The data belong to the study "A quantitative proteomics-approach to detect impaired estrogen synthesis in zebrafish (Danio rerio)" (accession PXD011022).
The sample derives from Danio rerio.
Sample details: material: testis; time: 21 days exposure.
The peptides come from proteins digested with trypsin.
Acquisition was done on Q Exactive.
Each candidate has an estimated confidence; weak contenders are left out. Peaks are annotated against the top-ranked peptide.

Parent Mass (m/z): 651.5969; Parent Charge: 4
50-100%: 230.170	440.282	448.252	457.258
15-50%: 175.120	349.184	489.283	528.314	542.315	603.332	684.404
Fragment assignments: {"175.120": "y1 +R", "349.184": "y3 +SS", "448.252": "y4 +V", "489.283": "y7(2+) +K[+229.1629]GD", "457.258": "b6(2+)", "542.315": "b8(2+) +GL", "440.282": "b2-NH3", "684.404": "b4-NH3", "230.170": "intact tag"}
Peptide call: [+229.1629]-ARPFPDGLAEDIDK[+229.1629]GDVSSR
Reliability: 90%
Mods: a TMT 6/10/11-plex tag on the N-terminus and a TMT 6/10/11-plex tag on K14
Elemental formula: C107[13C]8H185N29[15N]2O37
Theoretical neutral mass: 2602.3757 Da
Error: -6.6 ppm
Explained intensity: 90%
Bonds covered: 6 of 19
Neutral mass: 2602.358 Da
Stretches of unproven order: A1-D6, G7-L8, A9-D13, K14-D16